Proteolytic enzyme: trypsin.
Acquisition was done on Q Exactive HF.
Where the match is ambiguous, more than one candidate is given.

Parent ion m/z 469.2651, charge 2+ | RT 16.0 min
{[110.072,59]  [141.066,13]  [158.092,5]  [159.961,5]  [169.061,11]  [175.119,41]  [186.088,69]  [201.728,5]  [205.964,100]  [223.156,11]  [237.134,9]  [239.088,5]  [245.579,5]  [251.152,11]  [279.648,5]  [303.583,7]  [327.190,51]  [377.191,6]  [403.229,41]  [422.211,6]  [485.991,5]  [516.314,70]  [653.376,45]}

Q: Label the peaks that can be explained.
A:
y1	175.119
y3	403.229
y4	516.314
y5	653.376
y5^2	327.190
b2	186.088
b4	422.211
b2-NH3	169.061
a2	158.092
int(HI-CO)	223.156
int(VH)	237.134
int(HI)	251.152
imm(H)	110.072

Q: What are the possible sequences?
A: ANVHIVER, confident

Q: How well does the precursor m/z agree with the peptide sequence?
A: +1.6 ppm, based on a calculated m/z of 469.2643.

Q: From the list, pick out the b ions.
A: b2 and b4.

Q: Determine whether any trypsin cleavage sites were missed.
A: None.

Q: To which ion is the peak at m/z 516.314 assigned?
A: The peak at m/z 516.314 belongs to y4, i.e. the last 4 residues (IVER), charge 1+.